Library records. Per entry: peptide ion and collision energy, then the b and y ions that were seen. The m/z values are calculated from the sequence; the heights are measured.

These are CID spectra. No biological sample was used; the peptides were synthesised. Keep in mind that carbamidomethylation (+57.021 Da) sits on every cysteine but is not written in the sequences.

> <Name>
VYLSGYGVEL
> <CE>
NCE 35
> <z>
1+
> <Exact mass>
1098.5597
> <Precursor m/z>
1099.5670
mz, Intensity, Ion
839.430, 100, b8
968.472, 80, b9
837.435, 29, y8
740.361, 22, b7
683.340, 22, b6
724.351, 21, y7
637.319, 14, y6
580.298, 9, y5
376.223, 3, b3
520.277, 3, b5
1000.499, 1, y9
463.255, 1, b4
417.234, 1, y4
360.213, 1, y3

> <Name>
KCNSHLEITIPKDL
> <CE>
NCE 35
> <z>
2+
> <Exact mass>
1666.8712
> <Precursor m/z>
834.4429
mz, Intensity, Ion
1196.609, 100, b10
472.277, 62, y4
768.896, 50, b13^2
770.395, 33, y13^2
1178.678, 22, y10
686.408, 13, y6
982.477, 13, b8
1083.525, 10, b9
740.351, 9, b6
799.492, 8, y7
711.382, 7, b12^2
1539.784, 7, y13
869.393, 6, b7
585.361, 6, y5
928.535, 6, y8
375.224, 5, y3
627.267, 4, b5
690.380, 4, y12^2
1041.619, 3, y9
542.266, 3, b9^2
1379.753, 3, y12
521.313, 3, y9^2
1293.662, 2, b11
1265.710, 2, y11
490.208, 1, b4
633.359, 1, y11^2
247.129, 1, y2
400.250, 1, y7^2
647.335, 1, b11^2
403.176, 1, b3
289.133, 1, b2
435.200, 1, b7^2

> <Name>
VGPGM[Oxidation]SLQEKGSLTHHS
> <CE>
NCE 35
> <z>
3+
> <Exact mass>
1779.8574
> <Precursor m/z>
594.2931
mz, Intensity, Ion
812.891, 100, y15^2
769.885, 66, b15^2
841.402, 64, y16^2
764.365, 41, y14^2
738.353, 35, y7
662.336, 34, y12^2
550.774, 19, b11^2
498.249, 18, y9^2
481.215, 18, y4
735.854, 15, y13^2
243.109, 14, y2
915.424, 13, b9
433.728, 11, y8^2
369.680, 11, y7^2
522.263, 11, b10^2
681.331, 10, y6
545.239, 9, b6
458.207, 8, b5
786.381, 8, b8
618.820, 7, y11^2
650.832, 6, b13^2
380.168, 5, y3
658.323, 4, b7
1043.519, 4, b10
838.415, 3, b16^2
866.448, 3, y8
341.169, 3, y6^2
297.653, 2, y5^2
311.171, 2, b4
254.150, 1, b3
241.111, 1, y4^2
995.490, 1, y9
701.356, 1, b14^2
1100.541, 1, b11
594.290, 1, b12^2
594.299, 1, y5
1323.665, 1, y12
1401.704, 1, b14
1236.633, 1, y11
1300.657, 1, b13

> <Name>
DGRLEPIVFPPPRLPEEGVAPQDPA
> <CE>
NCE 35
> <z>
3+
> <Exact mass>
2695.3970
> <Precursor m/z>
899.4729
mz, Intensity, Ion
1085.586, 100, b20^2
1255.656, 42, b23^2
1050.068, 33, b19^2
527.246, 19, y5
835.431, 18, y16^2
1198.142, 11, b22^2
1027.557, 11, b9
598.283, 9, y6
880.489, 4, b8
794.454, 4, b14^2
883.416, 3, y9
972.023, 3, b17^2
738.378, 3, y14^2
737.912, 2, b13^2
697.352, 2, y7
1000.534, 2, b18^2
1109.511, 2, y11
514.282, 2, b9^2
1063.568, 2, y20^2
781.420, 2, b7
562.809, 2, b10^2
754.373, 2, y8
571.283, 1, b5
302.135, 1, y3
1012.458, 1, y10
908.965, 1, y17^2
1222.595, 1, y12
958.499, 1, y18^2
1572.802, 1, y15
1184.631, 1, y22^2
440.748, 1, b8^2
1262.682, 1, y23^2
907.502, 1, b16^2
1134.113, 1, b21^2
1124.610, 1, b10
1669.854, 1, y16
659.861, 1, b12^2
668.336, 1, b6
611.335, 1, b11^2
1221.663, 1, b11
329.157, 1, b3
430.193, 1, y4
442.241, 1, b4
391.214, 1, b7^2
1318.715, 1, b12
1475.749, 1, y14
286.145, 1, b5^2
1816.923, 1, y17
1587.901, 1, b14
1378.696, 1, y13